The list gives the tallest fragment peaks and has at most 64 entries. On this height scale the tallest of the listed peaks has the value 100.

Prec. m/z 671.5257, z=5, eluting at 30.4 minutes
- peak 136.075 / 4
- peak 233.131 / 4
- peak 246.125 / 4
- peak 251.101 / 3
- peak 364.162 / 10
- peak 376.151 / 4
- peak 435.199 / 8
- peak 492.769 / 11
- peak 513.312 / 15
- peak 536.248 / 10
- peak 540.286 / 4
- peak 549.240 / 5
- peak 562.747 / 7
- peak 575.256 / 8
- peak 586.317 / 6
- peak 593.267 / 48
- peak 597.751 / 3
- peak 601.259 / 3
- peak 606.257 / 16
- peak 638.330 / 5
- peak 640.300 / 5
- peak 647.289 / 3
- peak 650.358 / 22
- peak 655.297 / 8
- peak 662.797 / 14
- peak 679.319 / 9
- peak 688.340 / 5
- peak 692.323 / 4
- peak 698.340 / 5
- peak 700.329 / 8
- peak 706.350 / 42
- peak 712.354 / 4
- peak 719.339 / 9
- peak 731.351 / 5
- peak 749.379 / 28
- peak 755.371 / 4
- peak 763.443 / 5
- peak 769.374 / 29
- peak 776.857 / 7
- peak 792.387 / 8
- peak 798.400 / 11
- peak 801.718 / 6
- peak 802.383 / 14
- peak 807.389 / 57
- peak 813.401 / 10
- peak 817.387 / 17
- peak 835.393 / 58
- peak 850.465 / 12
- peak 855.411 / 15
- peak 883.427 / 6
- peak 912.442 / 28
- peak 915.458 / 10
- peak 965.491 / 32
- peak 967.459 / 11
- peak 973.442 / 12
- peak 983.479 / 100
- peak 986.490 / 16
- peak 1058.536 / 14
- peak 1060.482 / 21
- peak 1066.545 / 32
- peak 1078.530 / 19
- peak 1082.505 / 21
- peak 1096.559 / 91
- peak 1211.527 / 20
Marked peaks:
364.162  y3
435.199  y4
536.248  y5
593.267  y6
706.350  y7
835.393  y8
586.317  b5
749.379  b6
912.442  b7
983.479  b8
1096.559  b9
712.354  b19^3
769.374  b21^3
807.389  b22^3
883.427  b24^3
575.256  y6-H2O
688.340  y7-H2O
817.387  y8-H2O
755.371  b14-H2O^2
136.075  Y immonium
Proposed sequence: KSQIEYYALLSGSSVHHYAGNNVELGTAC(cam)GK
Confidence: 99%
Could also be: none close
Calculated mass: 3352.6146 Da
Precursor error: -6.7 ppm
Backbone bonds with an ion: 14 of 30
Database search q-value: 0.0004
Protein match: Ribosomal protein eL8/eL30/eS12/Gadd45 domain-containing protein (PPAR00522_LOCUS7773, A0A7S0YE62)
Stretches of unproven order: K1-E5, L10-A19, G20-N21, C29-K31

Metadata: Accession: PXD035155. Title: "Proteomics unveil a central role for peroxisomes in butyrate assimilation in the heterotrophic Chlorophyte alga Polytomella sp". The sample originates from Polytomella sp. SAG 198.80. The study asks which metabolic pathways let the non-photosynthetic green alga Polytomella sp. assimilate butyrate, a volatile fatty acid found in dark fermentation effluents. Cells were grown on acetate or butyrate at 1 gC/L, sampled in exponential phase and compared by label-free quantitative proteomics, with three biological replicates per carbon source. Conditions of this sample: strain: SAG 198.80; material: cells; medium: HAP medium with acetate (1 gC/L); time: exponential growth phase. Digestion of the proteins employed trypsin. Run on Q Exactive HF.